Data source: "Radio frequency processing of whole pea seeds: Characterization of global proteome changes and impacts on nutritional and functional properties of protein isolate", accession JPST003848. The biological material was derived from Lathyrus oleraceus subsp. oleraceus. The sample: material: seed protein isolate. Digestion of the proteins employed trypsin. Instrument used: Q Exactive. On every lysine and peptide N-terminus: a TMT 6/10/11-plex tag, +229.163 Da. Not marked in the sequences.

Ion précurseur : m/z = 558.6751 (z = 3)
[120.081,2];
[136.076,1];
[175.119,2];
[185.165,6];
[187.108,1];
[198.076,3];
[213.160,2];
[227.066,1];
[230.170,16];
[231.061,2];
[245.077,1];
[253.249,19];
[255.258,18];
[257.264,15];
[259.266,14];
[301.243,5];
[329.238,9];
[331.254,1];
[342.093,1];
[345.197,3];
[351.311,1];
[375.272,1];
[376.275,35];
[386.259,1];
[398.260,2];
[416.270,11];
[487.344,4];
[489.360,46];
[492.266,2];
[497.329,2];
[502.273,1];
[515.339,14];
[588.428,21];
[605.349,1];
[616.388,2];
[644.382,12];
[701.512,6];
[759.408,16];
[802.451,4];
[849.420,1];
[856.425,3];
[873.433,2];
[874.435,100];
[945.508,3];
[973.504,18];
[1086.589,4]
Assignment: VSVEDDVLVIK [0.99]
Elemental formula: C70[13C]8H134N14[15N]2O23
Precursor mass error: +1.1 ppm
Explained intensity: 78%
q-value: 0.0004
Ions assigned:
185.165 → internal VL-CO
187.108 → internal SV
213.160 → internal VL
227.066 → internal ED-H2O
230.170 → intact tag
231.061 → internal DD
245.077 → internal ED
301.243 → a1
329.238 → b1
376.275 → y1
398.260 → b2-H2O
416.270 → b2
487.344 → a3
489.360 → y2
497.329 → b3-H2O
515.339 → b3
588.428 → y3
616.388 → a4
644.382 → b4
701.512 → y4
759.408 → b5
856.425 → b6-H2O
874.435 → b6
945.508 → a7
973.504 → b7
1086.589 → b8